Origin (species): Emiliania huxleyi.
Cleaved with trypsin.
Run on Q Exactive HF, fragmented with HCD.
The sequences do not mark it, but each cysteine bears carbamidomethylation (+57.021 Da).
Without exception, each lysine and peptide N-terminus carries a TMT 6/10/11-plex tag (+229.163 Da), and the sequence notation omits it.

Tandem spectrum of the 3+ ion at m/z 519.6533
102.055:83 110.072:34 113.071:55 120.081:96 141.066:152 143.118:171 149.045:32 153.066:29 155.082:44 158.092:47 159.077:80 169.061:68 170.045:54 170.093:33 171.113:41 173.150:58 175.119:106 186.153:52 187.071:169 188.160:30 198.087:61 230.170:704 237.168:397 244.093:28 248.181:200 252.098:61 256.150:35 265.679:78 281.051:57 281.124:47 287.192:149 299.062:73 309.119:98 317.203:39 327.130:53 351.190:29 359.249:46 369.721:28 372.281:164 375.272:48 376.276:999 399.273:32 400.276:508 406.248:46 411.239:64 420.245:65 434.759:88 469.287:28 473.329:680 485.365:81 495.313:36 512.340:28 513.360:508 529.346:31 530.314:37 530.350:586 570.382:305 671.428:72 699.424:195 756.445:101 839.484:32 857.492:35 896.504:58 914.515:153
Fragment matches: 376.276 y(1) +K; 473.329 y(2) +P; 237.168 y(2)^2; 530.350 y(3) +G; 265.679 y(3)^2; 287.192 b(1) +G; 400.276 b(2) +L; 513.360 b(3) +I; 570.382 b(4) +G; 699.424 b(5) +E; 756.445 b(6) +G; 857.492 b(7) +T; 914.515 b(8) +G; 359.249 y(1)-17; 512.340 y(3)-18; 839.484 b(7)-18; 896.504 b(8)-18; 372.281 a(2); 485.365 a(3); 671.428 a(5); 141.066 internal-GT-18; 143.118 internal-IG-28; 155.082 internal-GP; 159.077 internal-GT; 169.061 internal-GE-18; 171.113 internal-IG; 187.071 internal-GE; 244.093 internal-GEG; 102.055 imm. E; 230.170 intact tag
Putative peptide: GLIGEGTGIGPK (99%)
Elemental formula: C64[13C]8H123N15[15N]2O20; Precursor mass error: +2.7 ppm; Explained intensity: 78%; Bond coverage: 11 of 11; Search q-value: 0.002